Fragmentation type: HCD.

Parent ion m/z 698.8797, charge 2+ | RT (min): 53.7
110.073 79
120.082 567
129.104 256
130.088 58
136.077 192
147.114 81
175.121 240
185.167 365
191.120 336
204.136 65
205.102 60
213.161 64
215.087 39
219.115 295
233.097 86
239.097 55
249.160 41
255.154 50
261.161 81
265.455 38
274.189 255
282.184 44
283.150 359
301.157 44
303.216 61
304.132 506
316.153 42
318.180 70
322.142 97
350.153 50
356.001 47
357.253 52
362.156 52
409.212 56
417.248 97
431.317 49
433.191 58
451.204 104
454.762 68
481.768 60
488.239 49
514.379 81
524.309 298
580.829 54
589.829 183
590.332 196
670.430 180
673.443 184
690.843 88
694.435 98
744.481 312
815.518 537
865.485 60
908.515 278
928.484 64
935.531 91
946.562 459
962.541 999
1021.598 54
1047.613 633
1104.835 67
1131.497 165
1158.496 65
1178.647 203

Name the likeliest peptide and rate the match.
AFMTMAAEIKKR
Conf.: 99%
Not ruled out: none found

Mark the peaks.
1047.613 [y9], 120.082 [immonium F], 815.518 [y7], 946.562 [y8], 191.120 [a2], 744.481 [y6], 524.309 [y9^2], 219.115 [b2], 175.121 [y1], 1178.647 [y10], 590.332 [y10^2 M+1], 673.443 [y5], 589.829 [y10^2], 451.204 [b4], 233.097 [internal-MT], 303.216 [y2], 205.102 [internal-MT-CO], 433.191 [b4-H2O], 580.829 [y10-H2O^2], 350.153 [b3], 431.317 [y3], 215.087 [internal-MT-H2O]